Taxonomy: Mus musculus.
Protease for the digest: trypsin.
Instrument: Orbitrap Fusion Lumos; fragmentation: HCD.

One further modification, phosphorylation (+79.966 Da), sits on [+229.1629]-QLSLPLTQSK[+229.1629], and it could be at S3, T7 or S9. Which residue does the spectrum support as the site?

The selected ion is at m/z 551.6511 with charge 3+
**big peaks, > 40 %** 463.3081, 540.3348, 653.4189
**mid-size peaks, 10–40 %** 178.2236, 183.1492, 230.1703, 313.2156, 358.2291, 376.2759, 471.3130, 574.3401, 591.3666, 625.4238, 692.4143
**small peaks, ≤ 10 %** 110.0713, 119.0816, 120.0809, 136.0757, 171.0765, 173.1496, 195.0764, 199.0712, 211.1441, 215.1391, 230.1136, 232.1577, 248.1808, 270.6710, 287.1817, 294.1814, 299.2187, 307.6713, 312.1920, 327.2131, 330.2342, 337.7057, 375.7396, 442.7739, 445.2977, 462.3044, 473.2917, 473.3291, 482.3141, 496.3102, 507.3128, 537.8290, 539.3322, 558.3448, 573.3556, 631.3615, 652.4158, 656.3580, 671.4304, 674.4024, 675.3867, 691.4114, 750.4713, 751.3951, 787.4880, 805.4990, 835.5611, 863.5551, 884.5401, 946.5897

S3 bears the modification, and the peptide is [+229.1629]-QLS[+79.9663]LPLTQSK[+229.1629]. Supporting ion data: y(4) at 692.4143, b(4) at 751.3951 and y(5) at 805.4990. Fit: S3, not T7. A fit to y(2) at 463.3081, y(3) at 591.3666 and y(4) at 692.4143 is obtained with S3 and not with S9.

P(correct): 0.99
Fragment ions: 653.4189 [b(4)-H3PO4], 463.3081 [y(2)], 540.3348 [b(3)-H3PO4], 692.4143 [y(4)], 591.3666 [y(3)], 376.2759 [y(1)], 230.1703 [tag ion], 358.2291 [b(1)], 183.1492 [internal LP-CO], 574.3401 [y(3)-NH3], 471.3130 [b(2)], 863.5551 [b(6)-H3PO4], 294.1814 [internal PLT-H2O], 442.7739 [y(6)-H2O++], 805.4990 [y(5)], 211.1441 [internal LP], 287.1817 [y(3)-H2O++], 230.1136 [internal TQ], 787.4880 [y(5)-H2O], 312.1920 [internal PLT], 573.3556 [y(3)-H2O], 751.3951 [b(4)], 330.2342 [a(1)], 674.4024 [y(4)-H2O], 884.5401 [y(6)-H2O], 750.4713 [b(5)-H3PO4], 445.2977 [y(2)-H2O], 675.3867 [y(4)-NH3], 337.7057 [y(4)-H2O++], 215.1391 [internal LT], 232.1577 [y(2)++]